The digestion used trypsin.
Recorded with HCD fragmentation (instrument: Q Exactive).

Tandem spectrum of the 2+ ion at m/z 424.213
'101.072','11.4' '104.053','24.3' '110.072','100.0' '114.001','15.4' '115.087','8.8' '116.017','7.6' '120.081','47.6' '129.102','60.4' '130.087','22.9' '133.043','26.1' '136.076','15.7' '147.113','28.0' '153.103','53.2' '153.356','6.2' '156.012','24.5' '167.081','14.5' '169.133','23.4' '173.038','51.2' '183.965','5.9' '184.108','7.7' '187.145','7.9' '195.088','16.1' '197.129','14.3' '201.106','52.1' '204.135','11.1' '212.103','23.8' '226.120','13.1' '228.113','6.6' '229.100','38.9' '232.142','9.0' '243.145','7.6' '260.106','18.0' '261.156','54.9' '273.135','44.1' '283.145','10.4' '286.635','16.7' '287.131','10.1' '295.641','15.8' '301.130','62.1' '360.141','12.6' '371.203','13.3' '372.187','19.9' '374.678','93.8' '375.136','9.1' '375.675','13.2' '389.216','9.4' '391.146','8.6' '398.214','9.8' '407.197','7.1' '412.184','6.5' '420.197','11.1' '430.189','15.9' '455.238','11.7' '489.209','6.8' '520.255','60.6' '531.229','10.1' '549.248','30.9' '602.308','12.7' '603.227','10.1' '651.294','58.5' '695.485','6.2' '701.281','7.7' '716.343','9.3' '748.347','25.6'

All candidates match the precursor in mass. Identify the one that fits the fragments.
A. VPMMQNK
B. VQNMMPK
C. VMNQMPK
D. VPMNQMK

VPMMQNK, listed as A. For the b and y ions, the match counts are 8 for A, 3 for B, 3 for C and 6 for D.

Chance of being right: 99%
Assignments: imm(Q) at 101.072, imm(M) at 104.053, y1-H2O at 129.102, y1-NH3 at 130.087, y1 at 147.113, a2 at 169.133, b2 at 197.129, y2-H2O at 243.145, y2 at 261.156, int PMM at 360.141, y3-H2O at 371.203, y3-NH3 at 372.187, y6^2+ at 374.678, y3 at 389.216, int MMQ at 391.146, y4 at 520.255, y5 at 651.294, y6 at 748.347